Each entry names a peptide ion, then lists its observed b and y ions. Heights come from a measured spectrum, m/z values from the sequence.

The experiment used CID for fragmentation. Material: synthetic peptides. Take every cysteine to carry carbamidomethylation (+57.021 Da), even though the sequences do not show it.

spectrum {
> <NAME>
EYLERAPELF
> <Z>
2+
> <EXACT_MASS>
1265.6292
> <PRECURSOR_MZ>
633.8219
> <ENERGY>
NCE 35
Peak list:
279.1703;14.5 y2
293.1132;5.5 b2
346.1741;0.1 b5^2
406.1973;2.5 b3
408.2129;0.7 y3
430.2191;0.7 b7^2
431.2269;0.3 y7^2
487.7689;6.1 y8^2
494.7404;6.2 b8^2
505.2657;43.8 y4
535.2399;2.9 b4
551.2824;100.0 b9^2
569.3006;1.6 y9^2
576.3028;12.0 y5
691.3409;8.3 b5
732.4039;16.1 y6
762.3781;28.7 b6
859.4308;2.3 b7
861.4465;14.8 y7
974.5306;14.2 y8
988.4734;15.9 b8
1101.5575;9.8 b9
1137.5939;0.1 y9
}

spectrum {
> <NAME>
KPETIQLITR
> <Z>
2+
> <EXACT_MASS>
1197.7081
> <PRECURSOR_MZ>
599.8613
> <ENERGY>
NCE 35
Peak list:
175.1190;2.2 y1
226.1550;17.9 b2
276.1666;7.7 y2
285.1683;0.2 b5^2
349.1976;0.2 b6^2
355.1976;4.7 b3
372.2423;1.2 y6^2
389.2507;8.9 y3
456.2453;4.0 b4
462.2816;0.3 b8^2
487.2875;3.5 y8^2
502.3347;13.7 y4
512.8055;1.0 b9^2
535.8138;100.0 y9^2
569.3293;13.2 b5
630.3933;31.8 y5
697.3879;2.5 b6
743.4774;21.5 y6
810.4720;4.8 b7
844.5251;60.7 y7
923.5560;6.1 b8
973.5677;64.0 y8
1024.6038;5.0 b9
1070.6205;88.9 y9
}

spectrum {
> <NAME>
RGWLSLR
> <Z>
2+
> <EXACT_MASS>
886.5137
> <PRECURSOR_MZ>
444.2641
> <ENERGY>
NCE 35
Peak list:
175.1190;84.5 y1
214.1299;2.5 b2
257.1502;0.7 b4^2
288.2030;10.6 y2
300.6663;4.2 b5^2
337.7029;1.3 y5^2
357.2083;4.3 b6^2
375.2350;17.1 y3
400.2092;11.8 b3
488.3191;22.2 y4
513.2932;45.3 b4
600.3253;64.2 b5
674.3984;35.0 y5
713.4093;100.0 b6
731.4199;96.6 y6
}

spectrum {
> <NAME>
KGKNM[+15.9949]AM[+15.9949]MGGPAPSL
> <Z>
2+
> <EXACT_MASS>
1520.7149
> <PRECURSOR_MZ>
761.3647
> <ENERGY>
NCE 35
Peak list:
219.1339;0.3 y2
314.2187;1.3 b3
316.1867;19.4 y3
387.2238;0.5 y4
397.1884;0.1 b7^2
428.2616;0.9 b4
484.2766;2.9 y5
491.2194;1.4 b9^2
541.2980;1.8 y6
568.2565;1.3 b11^2
575.2970;1.6 b5
598.3195;2.9 y7
603.7750;16.8 b12^2
646.3341;3.5 b6
652.3014;2.9 b13^2
695.8174;35.4 b14^2
697.3173;15.6 y14^2
729.3600;100.0 y8
793.3695;0.3 b7
876.3954;2.2 y9
924.4100;3.6 b8
947.4325;1.9 y10
981.4315;1.5 b9
1038.4529;4.0 b10
1094.4679;0.6 y11
1135.5057;0.4 b11
1206.5428;28.5 b12
1208.5109;1.8 y12
1303.5956;0.1 b13
1336.6058;0.2 y13
1390.6276;0.1 b14
1393.6272;1.7 y14
}

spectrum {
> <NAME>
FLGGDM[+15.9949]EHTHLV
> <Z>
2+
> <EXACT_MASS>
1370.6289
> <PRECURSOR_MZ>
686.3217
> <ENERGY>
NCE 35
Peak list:
231.1703;3.8 y2
261.1598;7.5 b2
318.1812;1.4 b3
368.1928;3.7 y6^2
368.2292;3.7 y3
375.2027;1.1 b4
441.7105;4.1 y7^2
452.1869;1.6 b8^2
469.2769;8.7 y4
490.2296;9.0 b5
499.2240;1.3 y8^2
527.7347;6.5 y9^2
556.2455;77.4 y10^2
571.2402;38.5 b10^2
606.3358;10.5 y5
612.7875;16.5 y11^2
627.7822;100.0 b11^2
637.2650;4.3 b6
735.3784;3.6 y6
766.3076;3.4 b7
882.4138;12.9 y7
903.3665;7.9 b8
997.4407;3.5 y8
1004.4142;4.6 b9
1054.4623;5.0 y9
1111.4836;33.0 y10
1141.4731;6.5 b10
1224.5677;0.2 y11
1254.5571;0.2 b11
}

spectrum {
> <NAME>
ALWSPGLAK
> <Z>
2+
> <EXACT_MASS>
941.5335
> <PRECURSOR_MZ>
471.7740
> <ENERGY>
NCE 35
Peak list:
147.1128;0.6 y1
185.1284;27.4 b2
218.1499;1.8 y2
243.1577;0.3 y5^2
331.2340;0.1 y3
371.2078;16.0 b3
379.7134;46.5 y7^2
388.2554;0.8 y4
436.2554;2.7 y8^2
458.2398;5.8 b4
485.3082;10.0 y5
555.2925;0.3 b5
572.3402;27.1 y6
612.3140;0.1 b6
725.3981;2.3 b7
758.4196;100.0 y7
796.4352;1.9 b8
871.5036;0.2 y8
}

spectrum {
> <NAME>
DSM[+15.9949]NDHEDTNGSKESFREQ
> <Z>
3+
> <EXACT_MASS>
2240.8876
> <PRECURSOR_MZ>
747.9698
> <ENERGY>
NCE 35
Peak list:
216.6137;0.4 y3^2
276.1190;1.0 y2
290.1479;0.5 y4^2
350.1017;3.0 b3
398.1852;1.4 y6^2
423.1401;0.7 b7^2
432.2201;6.5 y3
462.2327;9.8 y7^2
464.1446;2.0 b4
480.6536;1.6 b8^2
505.7487;2.4 y8^2
531.1775;1.0 b9^2
534.2595;15.0 y9^2
579.1715;18.2 b5
579.2885;18.2 y4
588.1989;2.9 b10^2
591.2809;10.6 y10^2
616.7097;3.2 b11^2
641.8047;100.0 y11^2
660.2256;16.6 b12^2
666.3206;45.6 y5
699.3182;18.8 y12^2
716.2304;25.0 b6
724.2731;3.4 b13^2
763.8395;16.1 y13^2
788.7944;6.0 b14^2
795.3632;51.5 y6
832.3105;56.6 b15^2
832.3690;56.6 y14^2
845.2730;9.0 b7
889.8824;16.4 y15^2
923.4581;9.4 y7
946.9039;32.4 y16^2
960.3000;24.7 b8
1010.4902;4.0 y8
1020.4216;4.4 y17^2
1048.4165;6.8 b18^2
1061.3477;3.8 b9
1067.5116;4.0 y9
1175.3906;3.9 b10
1181.5546;1.1 y10
1232.4120;2.4 b11
1282.6022;1.1 y11
1319.4441;4.2 b12
1397.6292;1.1 y12
1447.5391;0.1 b13
1526.6718;0.3 y13
}

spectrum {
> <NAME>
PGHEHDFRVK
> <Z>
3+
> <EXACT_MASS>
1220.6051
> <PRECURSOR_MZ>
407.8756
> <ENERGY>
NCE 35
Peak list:
147.1128;2.7 y1
155.0815;5.2 b2
201.6448;0.4 y3^2
211.0951;0.5 b4^2
246.1812;1.7 y2
275.1790;75.5 y4^2
279.6246;29.5 b5^2
292.1404;4.9 b3
332.6925;10.5 y5^2
337.1381;34.2 b6^2
401.2219;21.2 y6^2
402.2823;100.0 y3
410.6723;0.3 b7^2
421.1830;16.9 b4
465.7432;10.1 y7^2
488.7228;10.1 b8^2
534.2727;45.9 y8^2
538.2570;8.7 b9^2
549.3508;24.8 y4
558.2419;4.9 b5
562.7834;63.9 y9^2
664.3777;21.2 y5
673.2689;25.3 b6
801.4366;3.3 y6
820.3373;0.1 b7
930.4792;1.3 y7
}

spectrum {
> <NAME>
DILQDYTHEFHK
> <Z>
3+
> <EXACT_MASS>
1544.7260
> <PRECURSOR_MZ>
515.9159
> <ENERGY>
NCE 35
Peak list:
147.1128;0.1 y1
216.1237;0.1 y3^2
229.1183;13.3 b2
280.6450;0.1 y4^2
284.1717;0.2 y2
342.2024;3.1 b3
349.1745;0.2 y5^2
399.6983;0.4 y6^2
431.2401;0.3 y3
470.2609;0.6 b4
481.2299;1.5 y7^2
493.7325;0.1 b8^2
538.7434;8.4 y8^2
558.2538;0.1 b9^2
560.2827;0.2 y4
585.2878;1.2 b5
602.7727;16.3 y9^2
631.7880;0.1 b10^2
659.3148;100.0 y10^2
697.3416;0.1 y5
700.3175;0.9 b11^2
715.8568;0.1 y11^2
748.3512;0.1 b6
798.3893;0.2 y6
849.3989;0.1 b7
961.4526;0.1 y7
1076.4796;0.3 y8
1262.5688;0.1 b10
}

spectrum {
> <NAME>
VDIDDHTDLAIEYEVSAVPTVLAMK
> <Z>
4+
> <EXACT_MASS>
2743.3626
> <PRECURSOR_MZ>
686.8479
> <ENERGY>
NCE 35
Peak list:
215.1026;3.0 b2
278.1533;1.1 y2
281.1751;0.9 y5^2
328.1867;4.2 b3
348.1534;0.4 b6^2
349.1904;3.5 y3
380.2253;10.6 y7^2
398.6772;0.8 b7^2
429.7595;3.1 y8^2
443.2137;3.1 b4
456.1907;5.8 b8^2
462.2745;5.8 y4
465.2781;4.1 y9^2
508.7941;3.3 y10^2
512.7327;6.0 b9^2
548.2513;15.2 b10^2
558.2406;8.6 b5
558.3283;8.6 y11^2
561.3429;3.5 y5
604.7933;31.9 b11^2
622.8496;11.9 y12^2
669.3146;100.0 b12^2
695.2995;5.3 b6
704.3812;9.1 y13^2
729.7170;3.0 y20^3
750.8463;20.0 b13^2
759.4433;78.8 y7
768.9025;14.7 y14^2
796.3472;27.9 b7
806.4017;8.9 y22^3
815.3676;50.0 b14^2
825.4446;9.8 y15^2
858.5117;16.6 y8
860.9631;5.8 y16^2
864.9018;30.3 b15^2
882.4387;15.4 y24^3
908.4178;19.9 b16^2
917.5052;4.4 y17^2
929.5488;6.3 y9
943.9363;56.1 b17^2
975.0186;1.8 y18^2
993.4706;21.9 b18^2
1016.5809;5.3 y10
1024.4581;5.4 b9
1025.5425;2.6 y19^2
1092.5208;0.7 b20^2
1095.4952;13.6 b10
1115.6493;1.6 y11
1142.0549;1.9 b21^2
1198.5970;1.2 b22^2
1208.5793;7.9 b11
1244.6919;1.0 y12
1337.6219;3.0 b12
1407.7552;0.2 y13
1500.6853;0.4 b13
1536.7979;0.4 y14
}

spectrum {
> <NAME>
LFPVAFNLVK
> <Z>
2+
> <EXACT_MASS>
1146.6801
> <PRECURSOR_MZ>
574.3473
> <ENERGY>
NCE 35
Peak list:
246.1812;0.3 y2
261.1598;8.1 b2
310.6920;0.1 y5^2
358.2125;0.4 b3
359.2653;0.1 y3
444.2711;100.0 y8^2
457.2809;0.6 b4
473.3082;0.6 y4
517.8053;1.1 y9^2
528.3181;1.6 b5
620.3766;1.8 y5
675.3865;0.5 b6
691.4138;2.7 y6
789.4294;0.1 b7
790.4822;1.0 y7
887.5349;30.2 y8
902.5134;0.5 b8
1001.5818;1.1 b9
1034.6033;0.1 y9
}

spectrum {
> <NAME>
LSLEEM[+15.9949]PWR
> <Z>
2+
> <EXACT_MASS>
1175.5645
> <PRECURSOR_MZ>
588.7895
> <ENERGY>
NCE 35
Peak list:
175.1190;5.5 y1
201.1234;7.3 b2
303.1469;0.2 y4^2
314.2074;3.2 b3
361.1983;3.8 y2
367.6682;1.6 y5^2
432.1895;2.1 y6^2
443.2500;15.6 b4
458.2510;82.4 y3
488.7315;100.0 y7^2
532.2475;16.5 y8^2
572.2926;14.6 b5
605.2864;38.2 y4
719.3280;30.3 b6
734.3290;63.2 y5
816.3808;1.2 b7
863.3716;59.1 y6
976.4557;34.4 y7
1002.4601;17.7 b8
1063.4877;11.7 y8
}

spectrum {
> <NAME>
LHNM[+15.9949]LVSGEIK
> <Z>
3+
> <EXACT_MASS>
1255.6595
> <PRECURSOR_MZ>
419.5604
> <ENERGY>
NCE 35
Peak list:
126.0788;0.1 b2^2
147.1128;1.0 y1
183.1002;0.2 b3^2
195.1234;0.1 y3^2
251.1503;0.7 b2
256.6179;2.5 b4^2
260.1969;3.0 y2
267.1501;11.1 y5^2
313.1600;18.8 b5^2
316.6843;5.7 y6^2
362.6942;88.9 b6^2
365.1932;0.2 b3
373.2263;1.4 y7^2
389.2395;1.1 y3
406.2102;11.1 b7^2
434.7209;0.5 b8^2
446.2609;10.7 y4
499.2422;3.9 b9^2
503.7655;1.3 y9^2
512.2286;3.7 b4
533.2930;100.0 y5
555.7842;1.8 b10^2
572.2950;0.2 y10^2
625.3126;16.1 b5
632.3614;13.6 y6
724.3810;4.9 b6
745.4454;0.3 y7
811.4131;0.1 b7
997.4772;0.1 b9
}

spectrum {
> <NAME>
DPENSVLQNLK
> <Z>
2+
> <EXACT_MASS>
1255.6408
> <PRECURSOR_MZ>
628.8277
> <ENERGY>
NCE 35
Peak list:
213.0870;6.6 b2
260.1969;7.4 y2
308.1949;0.4 y5^2
342.1296;24.3 b3
374.2398;32.9 y3
401.2451;1.5 y7^2
456.1725;18.9 b4
458.2665;2.0 y8^2
502.2984;50.3 y4
522.7878;4.0 y9^2
543.2045;32.8 b5
571.3142;50.9 y10^2
615.3824;100.0 y5
642.2729;24.3 b6
714.4509;43.6 y6
755.3570;36.4 b7
801.4828;53.0 y7
883.4156;21.9 b8
915.5258;53.1 y8
997.4585;7.8 b9
1044.5684;11.6 y9
1110.5426;14.1 b10
1141.6212;0.2 y10
}